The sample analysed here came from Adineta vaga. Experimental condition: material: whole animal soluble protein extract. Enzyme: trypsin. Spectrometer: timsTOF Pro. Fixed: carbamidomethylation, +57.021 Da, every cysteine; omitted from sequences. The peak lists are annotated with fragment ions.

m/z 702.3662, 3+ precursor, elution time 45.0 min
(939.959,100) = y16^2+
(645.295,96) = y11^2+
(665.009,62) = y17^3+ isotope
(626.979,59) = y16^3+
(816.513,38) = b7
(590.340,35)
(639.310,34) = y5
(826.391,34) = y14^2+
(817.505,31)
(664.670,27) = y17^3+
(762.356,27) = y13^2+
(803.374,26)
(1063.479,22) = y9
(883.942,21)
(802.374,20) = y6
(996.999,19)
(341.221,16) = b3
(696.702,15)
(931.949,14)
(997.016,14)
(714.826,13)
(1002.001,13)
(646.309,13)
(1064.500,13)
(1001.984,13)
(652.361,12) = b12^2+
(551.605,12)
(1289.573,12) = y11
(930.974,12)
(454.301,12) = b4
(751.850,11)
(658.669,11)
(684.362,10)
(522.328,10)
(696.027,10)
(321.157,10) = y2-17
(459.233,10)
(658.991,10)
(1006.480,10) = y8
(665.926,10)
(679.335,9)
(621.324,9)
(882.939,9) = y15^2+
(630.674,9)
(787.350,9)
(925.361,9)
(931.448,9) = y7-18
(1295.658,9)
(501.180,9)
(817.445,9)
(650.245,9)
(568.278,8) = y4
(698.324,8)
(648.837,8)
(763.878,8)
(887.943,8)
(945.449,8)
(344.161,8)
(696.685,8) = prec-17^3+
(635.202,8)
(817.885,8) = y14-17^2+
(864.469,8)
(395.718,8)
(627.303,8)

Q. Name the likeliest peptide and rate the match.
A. LLNLKPHPEGGFYAETYR
Assignment confidence: near certain, 99%